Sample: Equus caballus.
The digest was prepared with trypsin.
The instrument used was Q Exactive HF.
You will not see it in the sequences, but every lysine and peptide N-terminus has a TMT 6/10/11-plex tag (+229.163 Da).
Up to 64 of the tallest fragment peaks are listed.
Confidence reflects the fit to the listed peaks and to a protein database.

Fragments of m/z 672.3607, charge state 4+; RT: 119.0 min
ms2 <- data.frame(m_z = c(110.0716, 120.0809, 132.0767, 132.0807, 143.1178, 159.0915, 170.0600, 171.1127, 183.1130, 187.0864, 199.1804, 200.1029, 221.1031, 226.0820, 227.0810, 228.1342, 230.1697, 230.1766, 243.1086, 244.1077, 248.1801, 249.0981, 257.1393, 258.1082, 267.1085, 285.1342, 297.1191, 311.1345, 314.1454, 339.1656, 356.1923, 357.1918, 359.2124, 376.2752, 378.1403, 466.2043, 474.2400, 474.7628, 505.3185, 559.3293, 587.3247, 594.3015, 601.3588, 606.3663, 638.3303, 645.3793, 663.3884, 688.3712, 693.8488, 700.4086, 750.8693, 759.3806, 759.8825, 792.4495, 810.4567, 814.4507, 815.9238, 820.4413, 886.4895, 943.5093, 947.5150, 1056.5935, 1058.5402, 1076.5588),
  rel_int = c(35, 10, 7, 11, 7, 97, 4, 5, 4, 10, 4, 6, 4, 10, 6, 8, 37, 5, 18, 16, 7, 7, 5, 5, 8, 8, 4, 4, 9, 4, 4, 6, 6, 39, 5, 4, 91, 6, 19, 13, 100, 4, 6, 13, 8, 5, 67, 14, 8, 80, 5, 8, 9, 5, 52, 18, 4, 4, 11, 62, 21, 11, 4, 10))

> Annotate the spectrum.
110.07 is Imm-H, 120.08 is Imm-F, 143.12 is int(GL-CO), 159.09 is Imm-W, 171.11 is int(GL), 200.10 is int(QA), 228.13 is int(LN), 230.17 is whole tag, 243.11 is int(NQ), 244.11 is int(WG), 249.10 is int(EH-H2O), 257.14 is int(HF-CO), 258.11 is int(QE), 267.11 is int(EH), 285.13 is int(HF), 314.15 is int(NQA), 356.19 is int(LNQ), 357.19 is int(IWG), 359.21 is b1, 376.28 is y1, 466.20 is int(AQEH), 474.24 is b2, 505.32 is y2, 559.33 is a3, 587.32 is b3, 594.30 is y8-NH3^2+, 606.37 is y3, 638.33 is y9^2+, 645.38 is y4-H2O, 663.39 is y4, 693.85 is y10-NH3^2+, 700.41 is b4, 750.87 is y11-NH3^2+, 759.38 is y11^2+, 759.88 is y11^2+ isotope, 792.45 is y5-H2O, 810.46 is y5, 815.92 is y12^2+, 886.49 is b5, 943.51 is b6, 947.52 is y6, 1056.59 is b7, 1058.54 is y7-H2O, 1076.56 is y7

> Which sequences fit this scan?
EDLIWGLLNQAQEHFGTEK (prob. 0.99)

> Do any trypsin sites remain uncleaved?
No.

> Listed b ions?
b1, b2, b3, b4, b5, b6 and b7.

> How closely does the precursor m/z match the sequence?
Theoretical m/z = 672.3615, thus error = -1.2 ppm.

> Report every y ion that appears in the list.
y1, y2, y3, y4, y5, y6, y7, y9, y11 and y12.